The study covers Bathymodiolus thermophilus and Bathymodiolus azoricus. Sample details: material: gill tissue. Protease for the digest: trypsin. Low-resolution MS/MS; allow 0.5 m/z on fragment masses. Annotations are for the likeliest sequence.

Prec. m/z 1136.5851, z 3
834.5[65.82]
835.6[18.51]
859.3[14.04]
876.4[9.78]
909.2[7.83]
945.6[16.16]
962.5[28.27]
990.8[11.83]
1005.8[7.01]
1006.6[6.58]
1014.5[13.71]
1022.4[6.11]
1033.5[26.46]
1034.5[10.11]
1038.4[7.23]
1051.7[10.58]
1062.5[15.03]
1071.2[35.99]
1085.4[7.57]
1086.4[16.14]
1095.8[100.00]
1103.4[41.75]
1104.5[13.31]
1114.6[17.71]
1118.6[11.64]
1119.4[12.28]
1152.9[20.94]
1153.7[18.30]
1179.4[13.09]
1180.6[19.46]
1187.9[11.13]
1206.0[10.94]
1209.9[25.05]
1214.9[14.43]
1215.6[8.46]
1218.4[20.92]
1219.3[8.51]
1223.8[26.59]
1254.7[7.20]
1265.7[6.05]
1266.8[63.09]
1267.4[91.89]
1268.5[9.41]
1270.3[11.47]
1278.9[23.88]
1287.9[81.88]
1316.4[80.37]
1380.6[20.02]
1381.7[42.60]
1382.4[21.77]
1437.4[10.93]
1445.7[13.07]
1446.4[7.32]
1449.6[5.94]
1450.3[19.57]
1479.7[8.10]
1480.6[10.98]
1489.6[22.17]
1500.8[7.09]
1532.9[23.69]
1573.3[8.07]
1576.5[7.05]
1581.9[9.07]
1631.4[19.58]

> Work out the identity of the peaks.
  1095.8 y19++
  1267.4 y11
  1287.9 b24++
  1316.4 y23++
  834.5 y7
  1266.8 y22++
  1381.7 y24++
  1103.4 b11
  1071.2 b20++
  962.5 y8
  1223.8 b23++
  1033.5 y9
  1209.9 y21++
  1532.9 y27++
  1489.6 y26++
  1152.9 y20++
  1218.4 b12
  1380.6 y12
  1631.4 b30++
  1180.6 y10
  835.6 y7 13C
  1114.6 b21++
  1086.4 b11-NH3 or y19-H2O++
  859.3 b9-NH3
  1014.5 b19++
  1104.5 b11 13C
  1445.7 y25++
  990.8 y17++
  1187.9 b22++
  1034.5 y9 13C
  876.4 b9
  1268.5 y11 13C
  1581.9 b29++
  1219.3 b12 13C
  1479.7 y13
  909.2 y16++
  1085.4 b11-H2O
  1576.5 y28++
  1022.4 y27+++
  1449.6 b27++

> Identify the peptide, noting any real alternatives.
ANASSSQMVNIDPLYTHVVISFAQPNITYVK (high, 99%)

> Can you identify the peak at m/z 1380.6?
The signal at m/z 1380.6 is annotated y12: the last 12 residues (ISFAQPNITYVK), charge 1+.

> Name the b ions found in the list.
b9, b11, b12, b19, b20, b21, b22, b23, b24, b27, b29 and b30.

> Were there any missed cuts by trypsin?
Count: 0.

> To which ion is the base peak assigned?
At m/z 1095.8 the ion is y19++, which denotes the last 19 residues (PLYTHVVISFAQPNITYVK), charge 2+.